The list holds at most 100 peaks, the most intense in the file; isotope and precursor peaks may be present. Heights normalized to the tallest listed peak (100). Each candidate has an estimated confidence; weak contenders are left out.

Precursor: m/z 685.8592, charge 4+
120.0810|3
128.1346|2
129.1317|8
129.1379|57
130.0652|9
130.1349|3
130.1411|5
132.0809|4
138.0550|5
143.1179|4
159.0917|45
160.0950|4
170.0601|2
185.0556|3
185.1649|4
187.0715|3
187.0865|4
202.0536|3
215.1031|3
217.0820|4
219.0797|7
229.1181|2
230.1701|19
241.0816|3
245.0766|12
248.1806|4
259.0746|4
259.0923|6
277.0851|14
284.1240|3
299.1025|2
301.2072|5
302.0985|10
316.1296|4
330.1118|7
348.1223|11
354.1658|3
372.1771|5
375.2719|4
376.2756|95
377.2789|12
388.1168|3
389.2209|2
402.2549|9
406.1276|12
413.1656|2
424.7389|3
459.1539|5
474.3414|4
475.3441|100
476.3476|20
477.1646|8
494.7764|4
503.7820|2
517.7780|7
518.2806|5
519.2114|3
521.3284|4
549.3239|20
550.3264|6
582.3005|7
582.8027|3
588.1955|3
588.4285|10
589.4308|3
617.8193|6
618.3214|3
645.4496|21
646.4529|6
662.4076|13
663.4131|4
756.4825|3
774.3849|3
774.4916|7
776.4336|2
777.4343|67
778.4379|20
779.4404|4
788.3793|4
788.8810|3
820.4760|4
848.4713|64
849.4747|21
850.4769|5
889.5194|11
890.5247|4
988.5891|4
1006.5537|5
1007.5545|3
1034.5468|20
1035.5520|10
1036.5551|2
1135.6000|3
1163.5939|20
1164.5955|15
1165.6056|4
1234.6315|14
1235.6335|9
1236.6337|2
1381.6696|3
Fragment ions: 120.08 = immonium F | 128.13 = reporter | 129.13 = reporter | 129.14 = reporter | 130.13 = reporter | 130.14 = reporter | 159.09 = immonium W | 160.10 = immonium W isotope | 187.07 = internal DA | 215.10 = internal VD | 217.08 = internal DE-CO | 219.08 = internal AM(ox) | 229.12 = internal LD | 230.17 = tag ion | 241.08 = internal EE-H2O | 245.08 = internal DE | 259.07 = internal M(ox)E-H2O | 259.09 = internal EE | 277.09 = internal M(ox)E | 301.21 = b1 | 302.10 = internal DEG | 316.13 = internal WE | 330.11 = internal EAM(ox)-H2O | 348.12 = internal EAM(ox) | 354.17 = internal EEL-H2O | 372.18 = internal EEL | 376.28 = y1 | 377.28 = y1 isotope | 388.12 = internal M(ox)EE-H2O | 402.25 = b2 | 406.13 = internal M(ox)EE | 475.34 = y2 | 476.35 = y2 isotope | 477.16 = internal EAM(ox)E | 519.21 = internal M(ox)EEL | 521.33 = a3 | 549.32 = b3 | 550.33 = b3 isotope | 588.43 = y3 | 589.43 = y3 isotope | 645.45 = y4 | 646.45 = y4 isotope | 662.41 = b4 | 663.41 = b4 isotope | 756.48 = y5-H2O | 774.49 = y5 | 777.43 = b5 | 778.44 = b5 isotope | 779.44 = b5 2nd isotope | 820.48 = a6 | 848.47 = b6 | 849.47 = b6 isotope | 850.48 = b6 2nd isotope | 889.52 = y6 | 890.52 = y6 isotope | 988.59 = y7 | 1006.55 = a7 | 1007.55 = a7 isotope | 1034.55 = b7 | 1035.55 = b7 isotope | 1036.56 = b7 2nd isotope | 1135.60 = a8 | 1163.59 = b8 | 1164.60 = b8 isotope | 1165.61 = b8 2nd isotope | 1234.63 = b9 | 1235.63 = b9 isotope | 1236.63 = b9 2nd isotope | 1381.67 = b10
Sequence: (tmt)-ATFLDAWEAM(ox)EELVDEGLVK(tmt)
Reliability: 99%
PTMs: a TMT 6/10/11-plex tag on the N-terminus, oxidation on M10 and a TMT 6/10/11-plex tag on K20
Elemental formula: C118[13C]8H196N24[15N]2O39S
Monoisotopic mass: 2739.4083 Da
Precursor mass error: -0.2 ppm
Bonds covered: 17 of 19
Source protein: Aldo-keto reductase family 1 member B10 (AKR1B10, O60218)
Protein positions: 136-155
Protein's organism: Homo sapiens
Neutral mass: 2739.408 Da
Stretches of unproven order: E11-L13

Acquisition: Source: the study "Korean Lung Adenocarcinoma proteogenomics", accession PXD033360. The sample was taken from Homo sapiens. Conditions of this sample: material: lung tissue; clinical group: never-smoker lung adenocarcinoma without EGFR or ALK alteration; extract: tryptic peptides, high-pH reversed-phase fraction, global proteome; fraction: 8. Peptides were produced with trypsin as the protease. MS2 spectra: HCD, acquired on Q Exactive.